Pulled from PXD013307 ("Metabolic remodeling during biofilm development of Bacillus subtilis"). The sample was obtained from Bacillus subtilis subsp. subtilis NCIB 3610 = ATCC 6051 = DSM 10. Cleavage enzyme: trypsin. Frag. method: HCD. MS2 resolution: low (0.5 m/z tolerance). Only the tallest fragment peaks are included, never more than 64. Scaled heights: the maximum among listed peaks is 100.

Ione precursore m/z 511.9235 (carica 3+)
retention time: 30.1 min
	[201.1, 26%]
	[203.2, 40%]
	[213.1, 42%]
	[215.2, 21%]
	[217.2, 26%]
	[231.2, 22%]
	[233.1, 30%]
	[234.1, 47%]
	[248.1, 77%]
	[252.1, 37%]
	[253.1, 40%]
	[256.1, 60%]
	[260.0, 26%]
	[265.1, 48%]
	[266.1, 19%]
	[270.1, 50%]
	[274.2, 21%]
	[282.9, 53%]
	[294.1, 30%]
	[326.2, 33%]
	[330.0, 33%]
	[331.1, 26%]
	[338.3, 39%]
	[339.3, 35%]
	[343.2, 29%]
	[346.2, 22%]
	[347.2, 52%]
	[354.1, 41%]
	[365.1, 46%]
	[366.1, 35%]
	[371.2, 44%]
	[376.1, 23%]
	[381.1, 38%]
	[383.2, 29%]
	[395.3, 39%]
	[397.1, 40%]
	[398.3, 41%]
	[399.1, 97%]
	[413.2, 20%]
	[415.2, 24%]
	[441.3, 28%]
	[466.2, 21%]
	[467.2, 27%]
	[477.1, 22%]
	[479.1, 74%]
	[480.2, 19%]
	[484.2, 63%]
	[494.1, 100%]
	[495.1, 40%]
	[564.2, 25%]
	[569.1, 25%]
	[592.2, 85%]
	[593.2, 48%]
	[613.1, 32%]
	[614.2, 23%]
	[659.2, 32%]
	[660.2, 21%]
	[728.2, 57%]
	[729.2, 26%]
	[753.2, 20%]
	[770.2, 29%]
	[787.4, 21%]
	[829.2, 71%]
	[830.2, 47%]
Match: NLHNLITDSEYSK
Chance of being right: 98%
Mods: none
Calculated mass: 1532.7471 Da
Bond coverage: 8 of 12
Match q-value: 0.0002
Source protein: Kanosamine-6-phosphate phosphatase (ntdB, O07565)
Order taken from the database: N1-H3, S9-E10, S12-K13
Marked peaks: 592.2 is b5 | 479.1 is b4 | 728.2 is y6 | 234.1 is y2 | 365.1 is b3 | 397.1 is y3 | 613.1 is y5 | 729.2 is y6+i | 564.2 is a5 | 569.1 is b10^2 | 415.2 is y7^2 | 480.2 is b4+i